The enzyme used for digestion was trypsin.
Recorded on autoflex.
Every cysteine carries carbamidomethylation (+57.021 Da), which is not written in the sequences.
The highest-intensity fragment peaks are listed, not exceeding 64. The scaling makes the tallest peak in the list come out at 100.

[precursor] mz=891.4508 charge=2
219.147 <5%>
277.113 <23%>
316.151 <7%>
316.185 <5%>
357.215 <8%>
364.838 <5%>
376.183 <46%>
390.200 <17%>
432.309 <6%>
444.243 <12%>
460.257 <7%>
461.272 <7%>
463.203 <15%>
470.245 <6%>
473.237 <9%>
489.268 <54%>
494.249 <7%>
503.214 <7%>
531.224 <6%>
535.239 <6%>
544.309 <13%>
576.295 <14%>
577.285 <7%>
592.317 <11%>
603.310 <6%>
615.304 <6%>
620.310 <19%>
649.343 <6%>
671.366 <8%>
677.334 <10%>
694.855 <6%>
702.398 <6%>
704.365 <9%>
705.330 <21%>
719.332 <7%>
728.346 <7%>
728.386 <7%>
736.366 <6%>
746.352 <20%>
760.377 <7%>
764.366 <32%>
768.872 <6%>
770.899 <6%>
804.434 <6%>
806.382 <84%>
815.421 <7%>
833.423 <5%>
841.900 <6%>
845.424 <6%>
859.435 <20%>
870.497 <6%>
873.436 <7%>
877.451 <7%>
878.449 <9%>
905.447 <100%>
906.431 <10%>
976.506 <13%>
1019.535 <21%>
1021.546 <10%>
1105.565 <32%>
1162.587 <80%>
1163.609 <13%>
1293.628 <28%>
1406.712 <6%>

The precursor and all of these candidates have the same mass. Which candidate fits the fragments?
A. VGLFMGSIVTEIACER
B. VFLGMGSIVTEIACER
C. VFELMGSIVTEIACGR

VFELMGSIVTEIACGR, labeled C. The b and y ions that match come to 2 for A, 2 for B and 17 for C.

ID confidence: 99%
Peaks accounted for: 219.15 [a2], 357.22 [int. GSIV], 376.18 [b3], 390.20 [int. FEL], 461.27 [a4], 463.20 [y4], 489.27 [b4], 576.30 [y5], 592.32 [a5], 620.31 [b5], 677.33 [b6], 694.86 [y13-H2O 2+], 705.33 [y6], 736.37 [a7], 746.35 [b7-H2O], 764.37 [b7], 806.38 [y7], 841.90 [y15 2+], 859.44 [b8-H2O], 877.45 [b8], 905.45 [y8], 976.51 [b9], 1105.57 [y10], 1162.59 [y11], 1293.63 [y12], 1406.71 [y13]